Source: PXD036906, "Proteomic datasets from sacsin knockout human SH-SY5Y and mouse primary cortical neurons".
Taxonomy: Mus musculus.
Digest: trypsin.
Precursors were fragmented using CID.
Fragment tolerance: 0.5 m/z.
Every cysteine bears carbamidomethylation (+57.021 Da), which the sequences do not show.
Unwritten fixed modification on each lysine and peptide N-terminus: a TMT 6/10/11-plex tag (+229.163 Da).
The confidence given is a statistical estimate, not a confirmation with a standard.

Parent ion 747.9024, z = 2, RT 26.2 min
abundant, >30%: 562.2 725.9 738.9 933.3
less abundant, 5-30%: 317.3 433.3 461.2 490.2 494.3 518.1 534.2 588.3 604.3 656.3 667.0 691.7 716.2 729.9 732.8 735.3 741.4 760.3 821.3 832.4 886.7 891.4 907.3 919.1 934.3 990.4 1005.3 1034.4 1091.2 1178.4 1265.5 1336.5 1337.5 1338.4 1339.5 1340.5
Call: SSGTPTMNGGK (firm, 99%)
Modified residues: only the fixed ones | Chemical formula: C56[13C]8H109N15[15N]2O21S | Calculated mass: 1493.7914 Da | Mass error: -0.8 ppm | Cleavages seen: 7 of 10 | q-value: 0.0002 | Source protein: Fibroblast growth factor 12 (Fgf12, P61329) | Taxon: Mus musculus | Observed mass: 1493.790 Da
Ions assigned:
433.3  y2
461.2  b3
490.2  y3
518.1  y8++
534.2  a4
562.2  b4
604.3  y4
735.3  y5
738.9  p-H2O++
760.3  b6
891.4  b7
933.3  y7
934.3  y7 isotope
1005.3  b8
1178.4  y10